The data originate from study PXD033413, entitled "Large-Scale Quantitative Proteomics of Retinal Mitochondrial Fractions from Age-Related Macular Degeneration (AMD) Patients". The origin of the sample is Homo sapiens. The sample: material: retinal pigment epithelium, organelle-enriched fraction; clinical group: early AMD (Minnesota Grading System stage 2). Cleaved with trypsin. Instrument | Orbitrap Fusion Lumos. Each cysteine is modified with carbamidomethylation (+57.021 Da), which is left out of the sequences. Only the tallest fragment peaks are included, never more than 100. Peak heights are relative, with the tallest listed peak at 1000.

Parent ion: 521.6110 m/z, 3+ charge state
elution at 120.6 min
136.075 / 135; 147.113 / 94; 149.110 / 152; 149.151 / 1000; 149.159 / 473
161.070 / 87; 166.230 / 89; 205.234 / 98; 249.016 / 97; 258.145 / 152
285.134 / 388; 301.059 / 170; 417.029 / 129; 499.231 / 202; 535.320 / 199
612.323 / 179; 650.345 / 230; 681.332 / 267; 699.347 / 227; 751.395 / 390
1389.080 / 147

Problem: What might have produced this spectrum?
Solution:
1. FHVDISLTDFIQK	99%

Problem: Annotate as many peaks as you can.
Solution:
147.113  y1
258.145  y2-NH3
285.134  b2
499.231  b4
535.320  y4
612.323  b5
650.345  y5
681.332  b6-H2O
699.347  b6
751.395  y6

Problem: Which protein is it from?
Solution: Lysine--tRNA ligase (KARS1, Q15046), residues 99 to 111.

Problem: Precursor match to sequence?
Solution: From the calculated m/z, 521.6120, an error of -1.8 ppm follows.